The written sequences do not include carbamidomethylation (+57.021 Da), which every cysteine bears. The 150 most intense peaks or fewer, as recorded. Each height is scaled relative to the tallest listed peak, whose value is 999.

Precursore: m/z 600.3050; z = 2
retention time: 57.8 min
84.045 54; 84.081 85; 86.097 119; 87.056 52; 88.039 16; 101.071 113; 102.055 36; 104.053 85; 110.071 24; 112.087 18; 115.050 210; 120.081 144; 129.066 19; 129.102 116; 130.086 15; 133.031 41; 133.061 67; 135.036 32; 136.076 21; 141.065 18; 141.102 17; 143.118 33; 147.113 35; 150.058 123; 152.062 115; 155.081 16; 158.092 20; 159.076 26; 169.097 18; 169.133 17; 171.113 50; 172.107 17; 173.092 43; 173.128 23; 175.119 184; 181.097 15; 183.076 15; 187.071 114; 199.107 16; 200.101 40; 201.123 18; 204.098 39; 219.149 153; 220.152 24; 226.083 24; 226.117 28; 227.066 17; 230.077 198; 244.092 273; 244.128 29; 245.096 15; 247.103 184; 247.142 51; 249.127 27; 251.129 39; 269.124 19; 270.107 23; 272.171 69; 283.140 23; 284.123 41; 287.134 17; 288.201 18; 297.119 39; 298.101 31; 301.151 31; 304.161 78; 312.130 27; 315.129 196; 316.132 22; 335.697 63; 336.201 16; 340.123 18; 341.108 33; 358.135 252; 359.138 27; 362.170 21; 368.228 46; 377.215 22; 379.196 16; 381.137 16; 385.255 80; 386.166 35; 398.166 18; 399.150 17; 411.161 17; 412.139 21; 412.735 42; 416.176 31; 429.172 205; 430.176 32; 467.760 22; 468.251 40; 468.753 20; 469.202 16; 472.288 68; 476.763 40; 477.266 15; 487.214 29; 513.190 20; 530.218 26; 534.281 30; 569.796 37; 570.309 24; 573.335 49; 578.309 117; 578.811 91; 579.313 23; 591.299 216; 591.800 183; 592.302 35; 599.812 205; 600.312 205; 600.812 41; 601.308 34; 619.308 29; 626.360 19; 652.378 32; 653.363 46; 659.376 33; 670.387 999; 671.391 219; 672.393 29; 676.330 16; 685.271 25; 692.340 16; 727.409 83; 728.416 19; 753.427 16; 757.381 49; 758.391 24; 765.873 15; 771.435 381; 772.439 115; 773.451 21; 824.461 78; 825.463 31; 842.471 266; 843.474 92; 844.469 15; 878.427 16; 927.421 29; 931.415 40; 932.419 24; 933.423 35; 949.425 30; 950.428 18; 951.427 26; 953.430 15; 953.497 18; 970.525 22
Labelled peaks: y1 +R 175.119; y2 +I 288.201; y3 +P 385.255; y4 +S 472.288; y5 +T 573.335; y6 +P 670.387; y6 2+ 335.697; y7 +T 771.435; y8 +A 842.471; y9 +Q 970.525; b1 +(carb)-A 115.050; b2 +D 230.077; b3 +Q 358.135; b4 +A 429.172; b5 +T 530.218; y1-NH3 158.092; y3-NH3 368.228; y6-H2O 652.378; y6-NH3 653.363; y7-H2O 753.427; y7-H2O 2+ 377.215; y8-H2O 824.461; y8-H2O 2+ 412.735; y9-NH3 953.497; y9-H2O 2+ 476.763; y10-H2O 2+ 534.281; b3-H2O 340.123; b3-NH3 341.108; b4-H2O 411.161; b5-NH3 513.190; a1 87.056; precursor-H2O 2+ 591.299; int(AT-H2O) 155.081; int(TP-CO) 171.113; int(QA-CO) 172.107; int(AT) 173.092; int(TP-H2O) 181.097; int(TP) 199.107; int(QA) 200.101; int(DQ) 244.092; int(QAT-H2O) 283.140; int(QAT) 301.151; int(DQA) 315.129; int(DQAT) 416.176; immonium Q-NH3 84.045; immonium L/I 86.097; immonium D 88.039; immonium Q 101.071; immonium R-NH3 112.087; int(DQ) 13C 245.096; int(DQA) 13C 316.132; y6 2+ 13C 336.201; b3 13C 359.138; b4 13C 430.176; y9-H2O 2+ 13C 477.266; precursor-H2O 2+ 13C 591.800; precursor-H2O 2+ 13C2 592.302; y6 13C 671.391; y6 13C2 672.393; y7 13C 772.439; y8-H2O 13C 825.463; y8 13C 843.474
Best hit: (carb)-ADQATPTSPIR - secure
Formula: C49H82N16O19
Monoisotopic mass: 1198.5942 Da
Precursor mass error: +1.0 ppm
Share of listed intensity explained: 59%
Protein: Filamin-A (FLNA, P21333)
Protein's organism: Homo sapiens
Observed mass: 1198.595 Da
Residues whose order the peaks leave open: none

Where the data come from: The sample was sourced from Homo sapiens. Experimental condition: material: saphenous vein tissue; clinical group: normal saphenous vein; extract: 4 M guanidine hydrochloride extract. Fragment ions were generated by HCD.